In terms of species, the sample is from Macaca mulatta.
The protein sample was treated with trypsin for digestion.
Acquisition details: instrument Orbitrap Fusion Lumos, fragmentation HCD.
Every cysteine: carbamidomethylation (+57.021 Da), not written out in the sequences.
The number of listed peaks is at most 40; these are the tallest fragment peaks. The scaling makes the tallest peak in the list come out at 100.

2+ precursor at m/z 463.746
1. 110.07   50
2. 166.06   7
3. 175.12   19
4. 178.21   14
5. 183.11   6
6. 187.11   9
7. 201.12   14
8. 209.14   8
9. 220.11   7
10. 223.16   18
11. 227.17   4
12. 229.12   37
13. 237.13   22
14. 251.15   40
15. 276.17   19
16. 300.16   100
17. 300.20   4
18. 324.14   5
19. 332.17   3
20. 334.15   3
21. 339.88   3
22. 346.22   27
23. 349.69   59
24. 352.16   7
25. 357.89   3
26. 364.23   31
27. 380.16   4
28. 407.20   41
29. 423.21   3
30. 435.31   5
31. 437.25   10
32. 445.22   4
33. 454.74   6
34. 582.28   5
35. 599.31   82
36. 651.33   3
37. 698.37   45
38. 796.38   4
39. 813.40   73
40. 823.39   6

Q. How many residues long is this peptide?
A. 7 residues.

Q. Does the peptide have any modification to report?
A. Modifications to report: none.

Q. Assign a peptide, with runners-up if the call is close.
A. {"IDVHWTR": "99%"}

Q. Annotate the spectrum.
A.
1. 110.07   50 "immonium H"
2. 166.06   7 "?"
3. 175.12   19 "y1"
4. 178.21   14 "?"
5. 183.11   6 "?"
6. 187.11   9 "?"
7. 201.12   14 "a2"
8. 209.14   8 "int(VH-CO)"
9. 220.11   7 "?"
10. 223.16   18 "?"
11. 227.17   4 "?"
12. 229.12   37 "b2"
13. 237.13   22 "int(VH)"
14. 251.15   40 "?"
15. 276.17   19 "y2"
16. 300.16   100 "y4++"
17. 300.20   4 "a3"
18. 324.14   5 "int(HW)"
19. 332.17   3 "?"
20. 334.15   3 "?"
21. 339.88   3 "?"
22. 346.22   27 "?"
23. 349.69   59 "y5++"
24. 352.16   7 "int(DVH)"
25. 357.89   3 "?"
26. 364.23   31 "?"
27. 380.16   4 "?"
28. 407.20   41 "y6++"
29. 423.21   3 "int(VHW)"
30. 435.31   5 "?"
31. 437.25   10 "?"
32. 445.22   4 "y3-NH3"
33. 454.74   6 "prec-H2O++"
34. 582.28   5 "y4-NH3"
35. 599.31   82 "y4"
36. 651.33   3 "b5"
37. 698.37   45 "y5"
38. 796.38   4 "y6-NH3"
39. 813.40   73 "y6"
40. 823.39   6 "?"

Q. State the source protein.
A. Zinc-alpha-2-glycoprotein (AZGP1, F6YWS9), residues 235 to 241; number of other genes with the same peptide: 1.